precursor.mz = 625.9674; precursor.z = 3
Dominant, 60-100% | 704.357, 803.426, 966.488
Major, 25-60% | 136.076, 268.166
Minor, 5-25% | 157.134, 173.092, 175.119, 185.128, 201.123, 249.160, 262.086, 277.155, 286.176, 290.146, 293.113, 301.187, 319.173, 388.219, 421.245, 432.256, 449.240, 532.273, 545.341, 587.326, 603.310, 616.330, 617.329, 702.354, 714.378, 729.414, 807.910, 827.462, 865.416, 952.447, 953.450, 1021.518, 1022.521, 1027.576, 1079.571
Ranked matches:
#1 (+56.03)-KHFVC(+57.02)EGC(+57.02)EQLLSGR (30%)
#2 K(+56.03)HFVC(+57.02)EGC(+57.02)EQLLSGR (10%)
#3 anything else (60%)
These differ only in where the modification sits.
Measured neutral mass: 1874.880 Da
Assigned peaks (first sequence):
a1 157.13
y1 175.12
b1 185.13
y3 319.17
y4 432.26
y5 545.34

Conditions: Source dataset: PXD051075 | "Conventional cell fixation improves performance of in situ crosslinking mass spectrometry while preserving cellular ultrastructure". Organisms in this study: Escherichia coli and Homo sapiens. The protease here was trypsin. Instrument = Orbitrap Eclipse; fragmentation = HCD.